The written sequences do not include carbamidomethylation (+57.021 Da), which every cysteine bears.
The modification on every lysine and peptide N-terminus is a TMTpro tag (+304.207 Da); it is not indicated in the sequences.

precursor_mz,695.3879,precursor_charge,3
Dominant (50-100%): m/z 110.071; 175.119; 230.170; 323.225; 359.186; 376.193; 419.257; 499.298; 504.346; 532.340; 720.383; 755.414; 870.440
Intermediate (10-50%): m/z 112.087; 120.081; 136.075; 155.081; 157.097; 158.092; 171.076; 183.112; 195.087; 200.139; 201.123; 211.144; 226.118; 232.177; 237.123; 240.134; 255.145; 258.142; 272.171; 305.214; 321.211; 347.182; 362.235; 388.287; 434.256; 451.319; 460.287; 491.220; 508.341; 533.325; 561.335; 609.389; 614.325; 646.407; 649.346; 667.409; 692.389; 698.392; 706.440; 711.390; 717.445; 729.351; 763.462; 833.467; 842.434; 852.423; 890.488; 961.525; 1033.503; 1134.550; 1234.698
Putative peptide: EVLAIDKTDDSNR - probable, 90%
Molecular formula: C76[13C]14H152N20[15N]4O31
Monoisotopic mass: 2083.1406 Da
Precursor mass error: +0.6 ppm
Cleavages seen: 7 of 12
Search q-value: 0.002
Organism: Mus musculus
Order not shown by the fragments: I5-D9, S11-N12
Ions assigned: imm R-NH3 112.087; y1-NH3 158.092; y1 175.119; cleaved tag 305.214; y3 376.193; b1 434.256; y4 491.220; b2 533.325; b3 646.407; b4 717.445

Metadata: The sample originates from Mus musculus. Experimental condition: material: chondrocytes; extract: total protein (unenriched); fraction: 01. Enzymatic digestion was performed using trypsin. The instrument in this experiment was Orbitrap Fusion Lumos.